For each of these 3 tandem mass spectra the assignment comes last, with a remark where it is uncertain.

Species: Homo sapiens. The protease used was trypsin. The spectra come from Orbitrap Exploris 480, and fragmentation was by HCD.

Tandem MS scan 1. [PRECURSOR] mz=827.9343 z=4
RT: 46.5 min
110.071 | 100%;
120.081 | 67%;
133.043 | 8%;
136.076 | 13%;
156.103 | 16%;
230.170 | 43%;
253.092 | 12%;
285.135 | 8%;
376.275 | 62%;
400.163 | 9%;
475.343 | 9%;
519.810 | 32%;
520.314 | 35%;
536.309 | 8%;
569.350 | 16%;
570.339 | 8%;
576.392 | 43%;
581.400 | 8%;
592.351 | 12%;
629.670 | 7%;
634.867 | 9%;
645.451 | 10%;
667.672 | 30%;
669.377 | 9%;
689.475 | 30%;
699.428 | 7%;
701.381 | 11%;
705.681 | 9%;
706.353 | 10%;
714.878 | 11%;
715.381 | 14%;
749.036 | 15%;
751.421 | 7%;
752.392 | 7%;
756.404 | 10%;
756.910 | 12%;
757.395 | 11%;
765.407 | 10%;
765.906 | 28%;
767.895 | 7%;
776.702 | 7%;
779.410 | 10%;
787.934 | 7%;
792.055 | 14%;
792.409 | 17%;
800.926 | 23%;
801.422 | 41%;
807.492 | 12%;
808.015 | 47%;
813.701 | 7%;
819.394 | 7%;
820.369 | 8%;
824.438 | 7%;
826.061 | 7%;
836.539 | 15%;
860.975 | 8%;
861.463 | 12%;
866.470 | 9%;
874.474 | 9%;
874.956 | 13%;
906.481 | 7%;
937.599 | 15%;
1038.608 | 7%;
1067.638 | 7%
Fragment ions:
y(1) 376.275
y(2) 576.392
y(3) 689.475
y(4) 836.539
y(5) 937.599
b(7) 1038.608
b(7)^2 519.810
b(8)^2 569.350
b(9)^2 634.867
b(10)^2 714.878
b(11)^2 765.407
b(12)^2 800.926
b(13)^2 874.474
b(3)-NH3 581.400
b(5)-NH3 807.492
b(11)-H2O^2 756.404
b(12)-NH3^2 792.409
int. HD 253.092
int. FH 285.135
int. FHD 400.163
imm(H) 110.071
imm(F) 120.081
imm(C(cam)) 133.043
cleaved tag 230.170
b(7)^2 iso1 520.314
b(10)^2 iso1 715.381
b(11)-H2O^2 iso1 756.910
b(12)^2 iso1 801.422
Top hit: (tmt)-LVRPEVDVMC(cam)TAFHDNEETFLK(lac)K(tmt) (leaning, 75%)

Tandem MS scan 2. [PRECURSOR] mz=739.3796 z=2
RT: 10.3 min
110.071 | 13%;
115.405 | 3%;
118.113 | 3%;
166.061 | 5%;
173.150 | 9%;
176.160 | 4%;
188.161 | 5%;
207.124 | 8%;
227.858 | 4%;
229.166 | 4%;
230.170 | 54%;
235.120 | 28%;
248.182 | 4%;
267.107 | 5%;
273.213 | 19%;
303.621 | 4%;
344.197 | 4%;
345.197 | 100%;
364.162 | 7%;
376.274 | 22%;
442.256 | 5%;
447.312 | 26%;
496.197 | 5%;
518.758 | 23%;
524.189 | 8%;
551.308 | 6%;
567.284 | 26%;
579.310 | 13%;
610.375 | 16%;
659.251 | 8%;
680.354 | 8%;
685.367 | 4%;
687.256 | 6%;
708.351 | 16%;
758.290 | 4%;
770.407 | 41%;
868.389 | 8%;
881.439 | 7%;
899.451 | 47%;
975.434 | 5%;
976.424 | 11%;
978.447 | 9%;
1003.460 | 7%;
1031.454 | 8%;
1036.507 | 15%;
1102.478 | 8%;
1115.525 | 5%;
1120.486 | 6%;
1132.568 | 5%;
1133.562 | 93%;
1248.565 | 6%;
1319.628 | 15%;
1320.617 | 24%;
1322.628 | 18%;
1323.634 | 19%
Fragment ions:
y(1) 376.274
y(2) 447.312
y(3) 610.375
y(4) 770.407
y(5) 899.451
y(6) 1036.507
y(6)^2 518.758
y(7) 1133.562
y(7)^2 567.284
b(1) 345.197
b(3) 579.310
b(4) 708.351
b(5) 868.389
b(6) 1031.454
b(7) 1102.478
y(5)-H2O 881.439
a(3) 551.308
a(4) 680.354
int. PH-CO 207.124
int. PH 235.120
int. HE 267.107
int. PHE 364.162
int. PHEC(cam) 524.189
int. PHEC(cam)Y 687.256
int. PHEC(cam)YA 758.290
imm(H) 110.071
cleaved tag 230.170
Top hit: (tmt)-DPHEC(cam)YAK(tmt) (confident, 99%)
Calculated mass: 1476.7437 Da; Mass error: +0.6 ppm; Cleavages seen: 7 of 7; Protein's organism: Homo sapiens; Stretches of unproven order: none

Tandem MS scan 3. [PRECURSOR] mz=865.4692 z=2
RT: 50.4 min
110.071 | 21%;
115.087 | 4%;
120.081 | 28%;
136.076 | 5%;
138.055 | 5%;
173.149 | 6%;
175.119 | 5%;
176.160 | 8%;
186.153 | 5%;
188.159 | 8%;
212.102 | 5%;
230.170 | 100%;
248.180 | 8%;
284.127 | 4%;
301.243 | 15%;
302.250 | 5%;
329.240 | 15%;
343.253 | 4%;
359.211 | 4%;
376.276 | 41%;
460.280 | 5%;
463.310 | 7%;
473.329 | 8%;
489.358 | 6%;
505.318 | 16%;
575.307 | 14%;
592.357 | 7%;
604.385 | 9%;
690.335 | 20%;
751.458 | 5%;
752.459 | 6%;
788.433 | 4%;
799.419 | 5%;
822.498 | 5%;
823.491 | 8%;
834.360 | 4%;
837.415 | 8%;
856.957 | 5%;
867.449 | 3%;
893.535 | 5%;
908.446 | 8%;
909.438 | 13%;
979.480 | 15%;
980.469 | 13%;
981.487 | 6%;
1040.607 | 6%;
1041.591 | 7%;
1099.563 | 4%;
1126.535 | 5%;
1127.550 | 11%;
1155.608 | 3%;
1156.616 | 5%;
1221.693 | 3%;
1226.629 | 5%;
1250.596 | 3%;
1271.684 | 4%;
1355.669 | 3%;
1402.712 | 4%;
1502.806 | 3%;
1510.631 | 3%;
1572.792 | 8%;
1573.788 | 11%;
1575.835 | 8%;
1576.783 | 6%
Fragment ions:
y(1) 376.276
y(2) 505.318
y(3) 604.385
y(4) 751.458
y(5) 822.498
y(6) 893.535
y(7) 1040.607
y(8) 1155.608
b(1) 329.240
b(2) 460.280
b(3) 575.307
b(4) 690.335
b(5) 837.415
b(6) 908.446
b(7) 979.480
b(8) 1126.535
a(1) 301.243
prec-NH3^2 856.957
imm(F) 120.081
cleaved tag 230.170
y(8) iso1 1156.616
Top hit: (tmt)-VMDDFAAFVEK(tmt) (confident, 99%)
Calculated mass: 1728.9162 Da; Mass error: +4.4 ppm; Cleavages seen: 10 of 10; Protein's organism: Homo sapiens; Stretches of unproven order: none